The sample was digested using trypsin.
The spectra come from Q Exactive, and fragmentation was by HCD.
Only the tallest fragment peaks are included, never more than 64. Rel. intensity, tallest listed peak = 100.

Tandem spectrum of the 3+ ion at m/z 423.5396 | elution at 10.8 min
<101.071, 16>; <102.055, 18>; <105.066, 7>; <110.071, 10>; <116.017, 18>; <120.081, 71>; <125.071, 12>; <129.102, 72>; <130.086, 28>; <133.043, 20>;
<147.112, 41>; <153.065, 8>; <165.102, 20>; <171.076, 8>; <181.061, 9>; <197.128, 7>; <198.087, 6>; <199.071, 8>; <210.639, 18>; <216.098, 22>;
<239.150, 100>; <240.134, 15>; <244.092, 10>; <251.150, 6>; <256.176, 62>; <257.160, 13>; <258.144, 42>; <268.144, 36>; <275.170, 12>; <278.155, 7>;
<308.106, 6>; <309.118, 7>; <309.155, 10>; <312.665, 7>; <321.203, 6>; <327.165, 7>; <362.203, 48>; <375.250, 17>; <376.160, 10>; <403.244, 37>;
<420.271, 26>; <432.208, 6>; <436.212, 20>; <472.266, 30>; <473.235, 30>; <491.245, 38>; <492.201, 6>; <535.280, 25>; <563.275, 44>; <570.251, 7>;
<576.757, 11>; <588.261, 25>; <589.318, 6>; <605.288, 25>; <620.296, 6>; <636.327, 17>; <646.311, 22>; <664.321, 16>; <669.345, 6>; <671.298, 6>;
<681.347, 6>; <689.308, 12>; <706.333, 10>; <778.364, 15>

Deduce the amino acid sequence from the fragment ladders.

The precursor is at m/z 423.5396, its charge is 3+, and its neutral mass is 1267.597 Da.

y ions: C-terminus first, starting mass water plus a proton (19.018):
y1 147.112: +128.094 = K
y2 275.170: +128.058 = Q
y3 362.203: +87.033 = S
y4 491.245: +129.042 = E
y5 605.288: +114.043 = N
y6 706.333: +101.045 = T
The gap from the last y ion to the whole peptide (MH+) is 562.27, which corresponds to a gap of unknown composition

b series | from N-terminus | start H+ (1.007):
b2 256.176: +255.169 = maybe R + V; order not shown
b3 403.244: +147.068 = F
b4 563.275: +160.031 = C(+57.02)
b5 664.321: +101.046 = T
b6 778.364: +114.043 = N

These steps get as far as (255.169 Da)FC[Carbamidomethyl]TNESQK, leaving the gaps open.

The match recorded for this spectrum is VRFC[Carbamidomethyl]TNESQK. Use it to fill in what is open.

255.169: VR, 255.170 by calculation
The peptide's calculated mass is 1267.598 Da.

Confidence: very high
Fragment annotation:
ion	m/z
imm(Q)	101.071
imm(E)	102.055
b(2)-NH3 2+	120.081
y(1)-H2O	129.102
y(1)-NH3	130.086
imm(C(cam))	133.043
y(1)	147.112
internal TN-H2O	198.087
internal TN	216.098
b(2)-NH3	239.150
internal NE	244.092
b(2)	256.176
y(2)-H2O	257.160
y(2)-NH3	258.144
y(2)	275.170
internal FC[Carbamidomethyl]	308.106
y(3)	362.203
a(3)	375.250
b(3)	403.244
y(4)-H2O	473.235
y(4)	491.245
a(4)	535.280
b(4)	563.275
y(9)-NH3 2+	576.757
y(5)-NH3	588.261
y(5)	605.288
a(5)	636.327
b(5)-H2O	646.311
b(5)	664.321
y(6)-NH3	689.308
y(6)	706.333
b(6)	778.364